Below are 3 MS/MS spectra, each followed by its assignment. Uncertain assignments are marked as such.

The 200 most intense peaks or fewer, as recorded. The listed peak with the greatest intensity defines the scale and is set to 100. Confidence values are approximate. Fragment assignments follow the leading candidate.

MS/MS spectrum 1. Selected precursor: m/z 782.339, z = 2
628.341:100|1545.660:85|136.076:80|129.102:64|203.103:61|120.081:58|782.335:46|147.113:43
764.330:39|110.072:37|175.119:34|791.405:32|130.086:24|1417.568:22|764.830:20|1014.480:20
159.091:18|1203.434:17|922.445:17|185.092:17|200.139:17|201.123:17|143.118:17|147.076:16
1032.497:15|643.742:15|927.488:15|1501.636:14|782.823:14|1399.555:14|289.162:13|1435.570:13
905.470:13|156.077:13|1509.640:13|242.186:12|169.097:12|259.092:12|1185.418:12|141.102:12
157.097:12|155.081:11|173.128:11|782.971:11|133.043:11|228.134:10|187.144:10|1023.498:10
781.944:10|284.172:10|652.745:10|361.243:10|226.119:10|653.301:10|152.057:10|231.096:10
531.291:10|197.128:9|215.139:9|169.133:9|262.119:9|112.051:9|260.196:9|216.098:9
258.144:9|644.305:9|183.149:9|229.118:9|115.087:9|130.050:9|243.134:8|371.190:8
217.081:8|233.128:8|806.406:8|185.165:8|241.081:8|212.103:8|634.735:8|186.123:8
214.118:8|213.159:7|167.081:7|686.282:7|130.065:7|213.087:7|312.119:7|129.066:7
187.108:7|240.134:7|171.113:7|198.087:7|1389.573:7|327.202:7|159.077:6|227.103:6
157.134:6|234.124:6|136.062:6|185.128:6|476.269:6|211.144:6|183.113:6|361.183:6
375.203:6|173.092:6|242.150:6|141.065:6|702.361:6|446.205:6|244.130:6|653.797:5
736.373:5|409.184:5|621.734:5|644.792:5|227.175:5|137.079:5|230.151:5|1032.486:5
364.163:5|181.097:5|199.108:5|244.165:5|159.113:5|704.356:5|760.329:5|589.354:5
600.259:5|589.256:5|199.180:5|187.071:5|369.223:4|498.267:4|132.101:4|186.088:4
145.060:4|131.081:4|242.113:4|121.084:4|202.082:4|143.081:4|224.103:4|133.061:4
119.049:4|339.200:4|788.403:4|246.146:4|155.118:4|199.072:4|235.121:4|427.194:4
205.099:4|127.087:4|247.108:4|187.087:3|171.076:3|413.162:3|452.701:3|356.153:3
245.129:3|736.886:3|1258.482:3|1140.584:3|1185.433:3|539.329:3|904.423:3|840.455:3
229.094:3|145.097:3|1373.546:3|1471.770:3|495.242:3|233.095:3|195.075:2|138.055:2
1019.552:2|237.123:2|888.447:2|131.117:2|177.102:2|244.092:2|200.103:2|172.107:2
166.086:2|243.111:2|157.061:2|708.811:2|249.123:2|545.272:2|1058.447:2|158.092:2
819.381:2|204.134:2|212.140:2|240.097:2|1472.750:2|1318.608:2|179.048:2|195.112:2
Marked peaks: y_1-H2O 129.102, y_1-NH3 130.086, imm. Y 136.076, imm. Y iso1 137.079, y_1 147.113, a_2 231.096, b_2-H2O 241.081, y_2-H2O 242.186, b_2 259.092, y_2 260.196, b_3-H2O 312.119, y_3 361.243, y_4 476.269, y_5 589.354, y_11++ 653.301, y_11++ iso1 653.797, y_12-H2O++ 708.811, precursor++ 782.335, y_8-H2O 1014.480, y_8 1032.497, b_10-H2O 1185.418, b_10 1203.434, a_12 1389.573, b_12-H2O 1399.555, b_12 1417.568
Sequence: EEASDYLELDTIK, carrying a calcium ion in place of two protons (+37.947 Da) at an undetermined site
Estimated probability: 90%
Competing matches: -

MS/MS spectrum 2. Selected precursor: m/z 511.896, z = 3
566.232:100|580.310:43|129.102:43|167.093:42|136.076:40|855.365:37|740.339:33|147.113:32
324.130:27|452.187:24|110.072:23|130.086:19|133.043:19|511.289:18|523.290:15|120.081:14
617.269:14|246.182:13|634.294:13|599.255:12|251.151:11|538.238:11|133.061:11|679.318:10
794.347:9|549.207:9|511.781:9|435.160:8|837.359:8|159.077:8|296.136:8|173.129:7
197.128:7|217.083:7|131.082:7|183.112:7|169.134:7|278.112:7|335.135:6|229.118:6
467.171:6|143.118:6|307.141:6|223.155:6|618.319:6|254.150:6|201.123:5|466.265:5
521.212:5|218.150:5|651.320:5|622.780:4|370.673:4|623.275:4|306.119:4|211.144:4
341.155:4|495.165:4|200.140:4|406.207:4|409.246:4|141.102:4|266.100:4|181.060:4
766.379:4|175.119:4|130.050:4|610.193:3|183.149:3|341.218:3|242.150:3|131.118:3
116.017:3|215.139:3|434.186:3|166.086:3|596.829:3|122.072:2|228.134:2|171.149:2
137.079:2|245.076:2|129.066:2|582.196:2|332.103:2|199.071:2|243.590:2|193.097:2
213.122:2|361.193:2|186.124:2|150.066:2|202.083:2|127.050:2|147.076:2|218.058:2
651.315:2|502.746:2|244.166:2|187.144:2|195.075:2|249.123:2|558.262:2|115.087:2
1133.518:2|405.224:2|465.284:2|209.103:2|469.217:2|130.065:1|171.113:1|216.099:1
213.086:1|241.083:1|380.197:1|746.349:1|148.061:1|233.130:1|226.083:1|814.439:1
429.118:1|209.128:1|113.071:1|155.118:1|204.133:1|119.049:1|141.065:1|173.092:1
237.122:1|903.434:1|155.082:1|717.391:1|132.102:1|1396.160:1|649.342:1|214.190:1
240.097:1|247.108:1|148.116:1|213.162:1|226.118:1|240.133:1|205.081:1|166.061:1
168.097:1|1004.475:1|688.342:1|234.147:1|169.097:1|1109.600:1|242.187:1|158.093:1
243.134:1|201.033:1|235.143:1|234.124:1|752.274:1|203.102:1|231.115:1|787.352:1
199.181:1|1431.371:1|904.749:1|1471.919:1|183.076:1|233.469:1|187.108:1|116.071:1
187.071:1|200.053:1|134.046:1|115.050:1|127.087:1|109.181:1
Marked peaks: imm. H 110.072, internal GG 115.050, y_1-H2O 129.102, y_1-NH3 130.086, imm. C(cam) 133.043, imm. C(cam) iso1 134.046, imm. Y 136.076, imm. Y iso1 137.079, y_1 147.113, y_1 iso1 148.116, a_1 167.093, a_1 iso1 168.097, internal NI-CO 200.140, internal ID-CO 201.123, internal C(+57.02)G 218.058, internal NI 228.134, internal ID 229.118, y_2 246.182, internal GGY 278.112, a_2 296.136, b_2-H2O 306.119, b_2 324.130, internal C(+57.02)GGG 332.103, internal GGGY 335.135, y_7++ 370.673, y_3 409.246, b_3-NH3 435.160, b_3 452.187, y_4 466.265, y_5 523.290, a_4 538.238, b_4-NH3 549.207, b_4 566.232, y_6 580.310, a_5 651.320, b_5 679.318, y_7 740.339, b_6 794.347, y_8-H2O 837.359, y_8 855.365
Sequence: (+57.02)-HEQNIDC(+57.02)GGGYVK
Estimated probability: 65%
Competing matches: -

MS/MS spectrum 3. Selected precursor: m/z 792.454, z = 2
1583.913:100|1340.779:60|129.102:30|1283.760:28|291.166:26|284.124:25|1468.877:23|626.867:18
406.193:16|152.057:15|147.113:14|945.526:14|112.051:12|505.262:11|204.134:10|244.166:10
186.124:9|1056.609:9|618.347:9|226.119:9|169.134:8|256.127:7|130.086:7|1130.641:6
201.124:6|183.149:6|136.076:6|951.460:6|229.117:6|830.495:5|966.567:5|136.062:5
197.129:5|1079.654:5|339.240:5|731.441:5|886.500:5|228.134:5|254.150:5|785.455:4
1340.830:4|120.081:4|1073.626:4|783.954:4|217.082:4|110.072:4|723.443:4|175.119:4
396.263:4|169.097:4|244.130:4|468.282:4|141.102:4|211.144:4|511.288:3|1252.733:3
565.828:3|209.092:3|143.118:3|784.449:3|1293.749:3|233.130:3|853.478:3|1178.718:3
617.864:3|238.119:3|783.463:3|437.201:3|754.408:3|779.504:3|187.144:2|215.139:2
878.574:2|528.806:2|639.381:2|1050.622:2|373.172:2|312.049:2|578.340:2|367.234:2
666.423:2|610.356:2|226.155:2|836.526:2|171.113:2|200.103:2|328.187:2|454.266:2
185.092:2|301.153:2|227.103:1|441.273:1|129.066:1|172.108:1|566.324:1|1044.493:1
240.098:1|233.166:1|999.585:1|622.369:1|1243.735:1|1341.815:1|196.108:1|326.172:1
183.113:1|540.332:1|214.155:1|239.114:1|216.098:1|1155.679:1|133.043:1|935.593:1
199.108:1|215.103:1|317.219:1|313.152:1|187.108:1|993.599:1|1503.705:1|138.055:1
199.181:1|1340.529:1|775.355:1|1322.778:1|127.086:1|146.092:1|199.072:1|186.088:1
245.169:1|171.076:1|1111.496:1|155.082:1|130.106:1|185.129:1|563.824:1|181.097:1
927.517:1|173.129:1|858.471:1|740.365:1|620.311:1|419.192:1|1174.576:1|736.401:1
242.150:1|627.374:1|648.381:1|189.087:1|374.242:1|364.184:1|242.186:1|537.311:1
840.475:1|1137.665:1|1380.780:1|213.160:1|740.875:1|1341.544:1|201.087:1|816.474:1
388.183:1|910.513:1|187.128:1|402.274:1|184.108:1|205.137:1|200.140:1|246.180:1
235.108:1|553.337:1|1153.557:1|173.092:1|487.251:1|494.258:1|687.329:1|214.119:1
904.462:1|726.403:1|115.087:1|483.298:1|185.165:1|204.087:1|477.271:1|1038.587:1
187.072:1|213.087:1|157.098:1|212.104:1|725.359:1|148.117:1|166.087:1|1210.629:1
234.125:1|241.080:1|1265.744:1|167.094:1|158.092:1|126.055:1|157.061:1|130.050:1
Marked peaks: y_1-H2O 129.102, y_1-NH3 130.086, y_1-H2O iso1 130.106, y_1 147.113, y_1 iso1 148.117, y_2-H2O 186.124, y_2-NH3 187.108, y_2-H2O iso1 187.128, y_2 204.134, y_2 iso1 205.137, b_2-H2O 226.119, b_2-NH3 227.103, b_2 244.130, y_3 291.166, internal DVI 328.187, internal KPL 339.240, y_4-H2O 388.183, internal PLK(+57.02) 396.263, y_4 406.193, internal DVII 441.273, b_4 454.266, y_5-H2O 487.251, y_5 505.262, internal PLK(+57.02)D 511.288, b_9++ 540.332, y_10++ 565.828, internal PLK(+57.02)DV 610.356, y_6 618.347, y_11++ 622.369, b_5 639.381, internal PLK(+57.02)DVI 723.443, b_6-H2O 736.401, b_6 754.408, y_8 830.495, b_7 853.478, y_9-H2O 927.517, y_9 945.526, b_8 966.567, b_9 1079.654, y_10 1130.641, b_10 1178.718, y_11 1243.735, a_11 1265.744, b_11 1293.749, y_12-H2O 1322.778, y_12 1340.779, b_12 1380.780, y_13 1468.877, precursor 1583.913
Sequence: DKPLK(+57.02)DVIIVDSGK
Estimated probability: 90%
Competing matches: -

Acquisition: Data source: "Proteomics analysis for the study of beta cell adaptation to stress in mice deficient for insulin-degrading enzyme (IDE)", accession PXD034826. Sampled organism(s): Mus musculus. Protease: trypsin. These spectra were measured on timsTOF. Multiply charged fragments may be listed at their singly charged m/z, since the data were charge-deconvoluted.